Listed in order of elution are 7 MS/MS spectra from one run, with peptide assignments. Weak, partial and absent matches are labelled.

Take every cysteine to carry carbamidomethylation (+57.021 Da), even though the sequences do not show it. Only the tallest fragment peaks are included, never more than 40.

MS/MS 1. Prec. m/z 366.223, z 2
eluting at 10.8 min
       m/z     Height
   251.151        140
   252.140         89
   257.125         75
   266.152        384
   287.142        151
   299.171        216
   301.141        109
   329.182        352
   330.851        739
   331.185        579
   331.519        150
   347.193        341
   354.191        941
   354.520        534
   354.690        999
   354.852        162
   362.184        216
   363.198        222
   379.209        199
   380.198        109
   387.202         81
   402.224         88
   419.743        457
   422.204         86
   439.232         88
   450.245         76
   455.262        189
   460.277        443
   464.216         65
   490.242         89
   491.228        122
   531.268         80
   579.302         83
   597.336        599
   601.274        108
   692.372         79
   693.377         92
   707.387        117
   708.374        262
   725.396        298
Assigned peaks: no ion series assigned
Proposed sequence: unknown
Seems to contain ions of: NAAIQHIEAK/3 at m/z 365.54, with 257.125 b3+ | 347.193 y3+ | 460.277 y4+ | 597.336 y5+ | 725.396 y6+

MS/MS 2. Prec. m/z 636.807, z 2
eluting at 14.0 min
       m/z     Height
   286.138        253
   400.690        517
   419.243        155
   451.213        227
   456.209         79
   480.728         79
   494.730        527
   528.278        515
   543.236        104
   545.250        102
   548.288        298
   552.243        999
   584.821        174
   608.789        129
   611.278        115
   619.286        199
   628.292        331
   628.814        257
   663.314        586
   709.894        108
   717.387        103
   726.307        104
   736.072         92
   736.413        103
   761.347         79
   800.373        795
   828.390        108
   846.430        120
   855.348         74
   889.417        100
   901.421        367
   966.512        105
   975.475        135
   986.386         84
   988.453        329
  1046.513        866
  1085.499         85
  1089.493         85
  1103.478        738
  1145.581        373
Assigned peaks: 846.430 y7-H2O+ | 628.292 parent-NH3++
Proposed sequence: YSTGVYPETQK
Estimated confidence: 60%

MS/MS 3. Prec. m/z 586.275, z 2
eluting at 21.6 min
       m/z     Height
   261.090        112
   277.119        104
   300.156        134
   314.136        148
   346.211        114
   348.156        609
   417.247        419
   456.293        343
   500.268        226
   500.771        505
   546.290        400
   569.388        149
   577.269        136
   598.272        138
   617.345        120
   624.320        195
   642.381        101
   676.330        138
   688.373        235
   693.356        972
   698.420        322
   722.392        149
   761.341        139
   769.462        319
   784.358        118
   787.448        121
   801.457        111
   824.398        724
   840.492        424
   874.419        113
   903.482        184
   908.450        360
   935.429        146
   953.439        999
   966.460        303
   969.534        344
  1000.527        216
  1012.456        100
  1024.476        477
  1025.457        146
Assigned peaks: no ion series assigned
Proposed sequence: unidentified

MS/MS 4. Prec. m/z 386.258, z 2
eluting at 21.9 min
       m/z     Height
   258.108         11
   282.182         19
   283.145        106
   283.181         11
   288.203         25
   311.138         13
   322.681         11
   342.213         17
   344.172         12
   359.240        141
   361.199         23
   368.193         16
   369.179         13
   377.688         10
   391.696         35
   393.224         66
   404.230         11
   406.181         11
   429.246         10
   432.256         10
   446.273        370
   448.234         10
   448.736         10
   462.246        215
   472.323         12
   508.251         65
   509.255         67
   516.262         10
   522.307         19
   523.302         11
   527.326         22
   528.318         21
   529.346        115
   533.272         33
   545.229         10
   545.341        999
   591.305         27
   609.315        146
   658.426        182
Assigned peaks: 359.240 y3+ | 446.273 y4+ | 545.341 y5+ | 658.426 y6+ | 342.213 y3-NH3+ | 429.246 y4-NH3+ | 527.326 y5-H2O+ | 528.318 y5-NH3+
Proposed sequence: LLVSIAR
Estimated confidence: 85%

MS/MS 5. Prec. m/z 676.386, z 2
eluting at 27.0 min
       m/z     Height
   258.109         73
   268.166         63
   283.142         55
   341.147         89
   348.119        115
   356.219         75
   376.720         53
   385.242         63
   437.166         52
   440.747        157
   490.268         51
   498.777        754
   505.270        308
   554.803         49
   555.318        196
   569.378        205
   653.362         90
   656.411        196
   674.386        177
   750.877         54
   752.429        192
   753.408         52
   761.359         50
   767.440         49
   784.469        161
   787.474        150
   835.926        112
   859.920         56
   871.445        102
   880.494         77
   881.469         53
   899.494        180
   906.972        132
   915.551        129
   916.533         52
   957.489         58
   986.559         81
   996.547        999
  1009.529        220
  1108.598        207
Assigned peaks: 569.378 y5+ | 656.411 y6+ | 784.469 y7+ | 899.494 y8+ | 996.547 y9+ | 498.777 y9++ | 555.318 y10++ | 356.219 b3+ | 767.440 y7-NH3+ | 490.268 y9-NH3++ | 341.147 PDQ internal
Proposed sequence: ELLPDQSPALLR
Estimated confidence: 95%

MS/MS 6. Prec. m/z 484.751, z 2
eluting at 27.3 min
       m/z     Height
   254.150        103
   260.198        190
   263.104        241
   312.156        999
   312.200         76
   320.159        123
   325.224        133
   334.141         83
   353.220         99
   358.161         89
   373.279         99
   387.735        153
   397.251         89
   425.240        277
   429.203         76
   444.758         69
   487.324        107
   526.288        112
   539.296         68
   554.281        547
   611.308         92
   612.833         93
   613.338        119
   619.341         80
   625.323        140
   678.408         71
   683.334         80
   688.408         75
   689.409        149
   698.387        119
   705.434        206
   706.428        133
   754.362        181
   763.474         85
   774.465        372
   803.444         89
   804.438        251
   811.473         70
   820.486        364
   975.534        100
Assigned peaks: no ion series assigned
Proposed sequence: unknown

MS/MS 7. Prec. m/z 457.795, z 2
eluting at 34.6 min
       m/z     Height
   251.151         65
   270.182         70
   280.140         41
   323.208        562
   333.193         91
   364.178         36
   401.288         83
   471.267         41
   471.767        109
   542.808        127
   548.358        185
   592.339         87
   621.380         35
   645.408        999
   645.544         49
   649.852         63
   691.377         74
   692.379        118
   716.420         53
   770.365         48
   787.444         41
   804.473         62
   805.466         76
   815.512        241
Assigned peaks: 401.288 y3+ | 548.358 y4+ | 645.408 y5+ | 323.208 y5++ | 815.512 y7+ | 270.182 b3+
Proposed sequence: VGLPFLLR
Estimated confidence: 90%

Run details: The sample under study is from Myxococcus xanthus DK 1622. Sample details: strain: DK1622 background; material: cells. Digestion enzyme: trypsin. Run on Orbitrap Exploris 480, fragmented with HCD.